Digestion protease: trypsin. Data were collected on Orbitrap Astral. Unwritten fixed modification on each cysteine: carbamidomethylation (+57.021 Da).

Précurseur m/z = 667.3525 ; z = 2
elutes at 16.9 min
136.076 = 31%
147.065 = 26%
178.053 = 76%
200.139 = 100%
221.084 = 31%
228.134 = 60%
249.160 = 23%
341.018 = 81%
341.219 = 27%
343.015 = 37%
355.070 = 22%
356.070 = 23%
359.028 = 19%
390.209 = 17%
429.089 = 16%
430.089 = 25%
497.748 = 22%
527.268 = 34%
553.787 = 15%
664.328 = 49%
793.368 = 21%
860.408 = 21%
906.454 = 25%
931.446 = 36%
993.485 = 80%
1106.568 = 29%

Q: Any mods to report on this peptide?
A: None.

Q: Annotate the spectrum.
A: a2+ 200.14 | b2+ 228.13 | b3+ 341.22 | y3+ 390.21 | y4+ 527.27 | y9++ 553.79 | y5+ 664.33 | y6+ 793.37 | y7+ 906.45 | y8+ 993.49 | y9+ 1106.57

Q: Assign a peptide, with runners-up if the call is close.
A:
1) NLLSLEHHTNR	very strong

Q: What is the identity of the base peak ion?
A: Ion a2+ is the peak at m/z 200.139: the first 2 residues (NL), charge 1+, minus CO.

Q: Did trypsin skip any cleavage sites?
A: No, none.

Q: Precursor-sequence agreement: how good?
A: From the calculated m/z, 667.3522, an error of +0.5 ppm follows.

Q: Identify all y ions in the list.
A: y3, y4, y5, y6, y7, y8 and y9.